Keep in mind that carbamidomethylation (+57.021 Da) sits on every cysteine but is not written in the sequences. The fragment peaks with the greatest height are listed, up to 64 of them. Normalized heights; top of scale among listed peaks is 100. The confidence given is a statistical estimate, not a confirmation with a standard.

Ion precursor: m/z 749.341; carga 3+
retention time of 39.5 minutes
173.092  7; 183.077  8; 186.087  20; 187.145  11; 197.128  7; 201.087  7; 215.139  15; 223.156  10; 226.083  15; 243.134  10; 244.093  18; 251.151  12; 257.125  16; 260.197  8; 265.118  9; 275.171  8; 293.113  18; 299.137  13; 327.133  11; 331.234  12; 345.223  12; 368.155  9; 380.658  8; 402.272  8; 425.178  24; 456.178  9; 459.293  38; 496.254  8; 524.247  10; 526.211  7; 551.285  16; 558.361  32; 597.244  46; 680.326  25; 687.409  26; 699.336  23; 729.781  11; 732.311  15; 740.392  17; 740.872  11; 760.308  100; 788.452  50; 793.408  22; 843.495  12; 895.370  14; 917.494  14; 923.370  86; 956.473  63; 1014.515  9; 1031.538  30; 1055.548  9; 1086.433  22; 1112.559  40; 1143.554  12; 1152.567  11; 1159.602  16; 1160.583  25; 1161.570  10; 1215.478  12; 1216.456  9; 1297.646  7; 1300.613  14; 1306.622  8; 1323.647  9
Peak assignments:
ion	m/z
b6	760.308
b7	923.370
y8	788.452
b5	597.244
y5	459.293
y6	558.361
y10	1031.538
y7	687.409
y11	1160.583
b8	1086.433
int(EN)	244.093
int(YE)	293.113
int(EN-H2O)	226.083
a6	732.311
y9	917.494
int(YY-CO)	299.137
y3	331.234
b2	251.151
b9	1215.478
y11-NH3	1143.554
int(YY)	327.133
b11^2	729.781
a2	223.156
int(YYE)	456.178
y12	1323.647
int(YE-CO)	265.118
y10-NH3	1014.515
y12-NH3	1306.622
y2	260.197
b6^2	380.658
y4	402.272
b4	526.211
Potential peptides: {"HIDCAYYYENETEVGAAIK": "almost certain"}
Matched intensity: 59%; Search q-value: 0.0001; Observed mass: 2245.001 Da

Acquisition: Organism(s): Psylliodes chrysocephalus. Experimental condition: material: whole body, adult females (pool of 4). Proteolysis was carried out with trypsin. The spectra come from Q Exactive, and fragmentation was by HCD.